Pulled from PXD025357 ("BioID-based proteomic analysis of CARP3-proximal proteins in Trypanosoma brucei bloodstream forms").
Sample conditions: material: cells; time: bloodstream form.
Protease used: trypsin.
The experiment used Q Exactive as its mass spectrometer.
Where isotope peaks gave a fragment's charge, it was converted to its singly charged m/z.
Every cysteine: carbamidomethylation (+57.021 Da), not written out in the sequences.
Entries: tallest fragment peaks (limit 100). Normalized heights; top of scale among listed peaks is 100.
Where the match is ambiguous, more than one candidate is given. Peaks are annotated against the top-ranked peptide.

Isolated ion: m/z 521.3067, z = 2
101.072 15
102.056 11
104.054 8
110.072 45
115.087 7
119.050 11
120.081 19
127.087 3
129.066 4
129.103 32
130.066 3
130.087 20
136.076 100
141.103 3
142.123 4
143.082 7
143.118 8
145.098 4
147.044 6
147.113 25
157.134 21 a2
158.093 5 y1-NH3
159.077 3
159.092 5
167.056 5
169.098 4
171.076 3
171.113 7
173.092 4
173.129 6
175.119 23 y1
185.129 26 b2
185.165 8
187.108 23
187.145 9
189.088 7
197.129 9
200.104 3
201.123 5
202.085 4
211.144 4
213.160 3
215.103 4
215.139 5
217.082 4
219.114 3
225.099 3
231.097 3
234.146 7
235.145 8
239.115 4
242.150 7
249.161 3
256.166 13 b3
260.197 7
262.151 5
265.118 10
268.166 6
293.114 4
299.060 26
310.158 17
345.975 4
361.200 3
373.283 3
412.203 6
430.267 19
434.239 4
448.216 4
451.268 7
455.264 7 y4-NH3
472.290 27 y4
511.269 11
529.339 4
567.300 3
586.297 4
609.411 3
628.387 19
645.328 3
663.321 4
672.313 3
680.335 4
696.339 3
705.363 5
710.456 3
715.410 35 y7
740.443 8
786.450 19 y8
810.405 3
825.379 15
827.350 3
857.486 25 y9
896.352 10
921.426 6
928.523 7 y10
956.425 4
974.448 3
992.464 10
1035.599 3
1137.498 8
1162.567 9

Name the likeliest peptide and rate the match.
#1 LAAASGVPSIR (99%)

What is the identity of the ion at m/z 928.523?
m/z 928.523 = y10; the last 10 residues (AAASGVPSIR), charge 1+.

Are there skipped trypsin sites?
No.